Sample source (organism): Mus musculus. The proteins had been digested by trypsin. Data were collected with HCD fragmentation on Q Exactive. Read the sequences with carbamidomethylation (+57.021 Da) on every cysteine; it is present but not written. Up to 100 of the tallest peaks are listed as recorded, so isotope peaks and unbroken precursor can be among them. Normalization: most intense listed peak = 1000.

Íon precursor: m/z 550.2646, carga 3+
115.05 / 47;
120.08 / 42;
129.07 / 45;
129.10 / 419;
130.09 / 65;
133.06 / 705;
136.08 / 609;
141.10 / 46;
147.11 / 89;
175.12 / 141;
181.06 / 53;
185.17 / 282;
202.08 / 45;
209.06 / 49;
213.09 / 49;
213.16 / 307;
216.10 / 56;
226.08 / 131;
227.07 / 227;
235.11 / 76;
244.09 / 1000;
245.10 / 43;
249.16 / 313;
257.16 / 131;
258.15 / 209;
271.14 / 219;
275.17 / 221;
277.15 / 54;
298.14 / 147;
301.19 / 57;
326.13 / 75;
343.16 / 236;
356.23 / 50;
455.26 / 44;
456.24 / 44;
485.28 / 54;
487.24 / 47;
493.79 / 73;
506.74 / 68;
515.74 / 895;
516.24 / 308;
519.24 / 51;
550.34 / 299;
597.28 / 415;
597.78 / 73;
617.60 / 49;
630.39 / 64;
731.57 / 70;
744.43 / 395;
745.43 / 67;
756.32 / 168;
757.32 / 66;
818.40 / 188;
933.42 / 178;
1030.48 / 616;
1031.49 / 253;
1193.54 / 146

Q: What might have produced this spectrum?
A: DQVIYPDGK[GG]EDQK [confident]

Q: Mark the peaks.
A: 129.10 y1-H2O; 130.09 y1-NH3; 136.08 imm. Y; 147.11 y1; 185.17 internal-VI-CO; 213.09 internal-PD; 213.16 internal-VI; 216.10 a2; 226.08 b2-H2O; 227.07 b2-NH3; 244.09 b2; 245.10 b2 isotope; 249.16 internal-IY-CO; 257.16 y2-H2O; 258.15 y2-NH3; 275.17 y2; 277.15 internal-IY; 326.13 b3-NH3; 343.16 b3; 456.24 b4; 506.74 y8-H2O++; 515.74 y8++; 516.24 y8++ isotope; 519.24 y4; 597.28 y9++; 597.78 y9++ isotope; 756.32 internal-PDGK[GG]ED; 757.32 internal-PDGK[GG]ED isotope; 818.40 y6; 933.42 y7; 1030.48 y8; 1031.49 y8 isotope; 1193.54 y9

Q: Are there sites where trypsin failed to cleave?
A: No missed cleavages.

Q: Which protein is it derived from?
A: ATP-binding cassette sub-family D member 3 (Abcd3, P55096), residues 521 to 533.